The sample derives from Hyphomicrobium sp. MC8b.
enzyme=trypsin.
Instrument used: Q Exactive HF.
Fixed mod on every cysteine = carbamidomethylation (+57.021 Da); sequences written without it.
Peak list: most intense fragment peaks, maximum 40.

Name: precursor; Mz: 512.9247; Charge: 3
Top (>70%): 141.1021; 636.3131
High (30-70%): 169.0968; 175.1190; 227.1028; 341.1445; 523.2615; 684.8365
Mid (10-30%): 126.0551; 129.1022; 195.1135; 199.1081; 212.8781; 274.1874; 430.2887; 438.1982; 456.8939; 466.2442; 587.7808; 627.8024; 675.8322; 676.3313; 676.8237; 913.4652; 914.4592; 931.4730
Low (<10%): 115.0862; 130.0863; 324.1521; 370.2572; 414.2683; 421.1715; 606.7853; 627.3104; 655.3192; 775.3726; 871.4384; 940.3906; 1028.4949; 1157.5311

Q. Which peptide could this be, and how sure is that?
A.
* APPPENPMSADRVR (0.99)

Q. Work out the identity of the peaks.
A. 175.1190 [y1], 274.1874 [y2], 430.2887 [y3], 931.4730 [y8], 466.2442 [y8²⁺], 523.2615 [y9²⁺], 587.7808 [y10²⁺], 636.3131 [y11²⁺], 684.8365 [y12²⁺], 456.8939 [y12³⁺], 169.0968 [b2], 913.4652 [y8-H2O], 914.4592 [y8-NH3], 1028.4949 [y9-NH3], 1157.5311 [y10-NH3], 627.3104 [y11-H2O²⁺], 627.8024 [y11-NH3²⁺], 675.8322 [y12-H2O²⁺], 676.3313 [y12-NH3²⁺], 141.1021 [a2], 195.1135 [internal-PP], 199.1081 [internal-PE-CO], 227.1028 [internal-PE], 341.1445 [internal-PEN], 438.1982 [internal-PPEN]